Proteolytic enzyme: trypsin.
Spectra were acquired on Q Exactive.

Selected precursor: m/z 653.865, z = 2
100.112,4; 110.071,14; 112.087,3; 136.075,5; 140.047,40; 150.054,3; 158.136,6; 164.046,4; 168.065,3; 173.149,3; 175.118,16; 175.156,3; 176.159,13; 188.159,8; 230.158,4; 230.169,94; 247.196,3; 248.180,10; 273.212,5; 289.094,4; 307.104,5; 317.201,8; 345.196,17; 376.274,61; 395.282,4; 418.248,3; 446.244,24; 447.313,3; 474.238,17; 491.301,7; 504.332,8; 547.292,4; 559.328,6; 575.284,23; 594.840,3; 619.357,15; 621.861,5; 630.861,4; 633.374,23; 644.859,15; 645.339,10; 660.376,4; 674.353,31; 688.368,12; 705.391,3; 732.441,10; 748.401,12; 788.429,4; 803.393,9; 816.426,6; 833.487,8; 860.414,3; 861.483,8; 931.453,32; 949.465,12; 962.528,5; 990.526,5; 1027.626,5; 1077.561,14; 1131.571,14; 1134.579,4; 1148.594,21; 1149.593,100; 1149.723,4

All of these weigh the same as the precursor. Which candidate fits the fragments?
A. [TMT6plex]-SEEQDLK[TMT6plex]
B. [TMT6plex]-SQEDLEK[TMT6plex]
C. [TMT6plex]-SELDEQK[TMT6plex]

C, i.e. [TMT6plex]-SELDEQK[TMT6plex].

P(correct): 0.99
Fragment assignments:
m/z 230.169: tag ion
m/z 376.274: y1
m/z 931.453: b6
m/z 674.353: b4
m/z 446.244: b2
m/z 633.374: y3
m/z 644.859: precursor-H2O(2+)
m/z 748.401: y4
m/z 803.393: b5
m/z 861.483: y5
m/z 317.201: b1
m/z 504.332: y2
m/z 559.328: b3
m/z 990.526: y6
m/z 418.248: a2